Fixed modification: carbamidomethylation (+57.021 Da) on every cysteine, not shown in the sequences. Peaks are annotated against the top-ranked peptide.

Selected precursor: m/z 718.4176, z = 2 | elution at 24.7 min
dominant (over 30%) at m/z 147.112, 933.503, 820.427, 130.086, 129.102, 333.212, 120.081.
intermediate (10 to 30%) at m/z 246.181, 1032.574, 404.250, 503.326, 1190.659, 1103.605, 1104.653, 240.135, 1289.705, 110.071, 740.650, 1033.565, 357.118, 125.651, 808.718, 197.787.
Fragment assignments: y1 +K (147.112); y2 +V (246.181); y3 +S (333.212); y4 +A (404.250); y5 +V (503.326); b8 (820.427); b9 +I (933.503); b10 +V (1032.574); b11 +A (1103.605); b12 +S (1190.659); b13 +V (1289.705); y1-18 (129.102); y1-17 (130.086)
Proposed sequence: RYASVGSVIVASVK, probability 0.90
Modifications: none
Error: +0.8 ppm
Intensity explained: 77%
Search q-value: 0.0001
Protein: Large ribosomal subunit protein uL14 (rplN, P56039)
Taxon: Helicobacter pylori
Precursor neutral mass: 1434.821 Da
Order taken from the database: R1-V8

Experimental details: Enzyme: trypsin.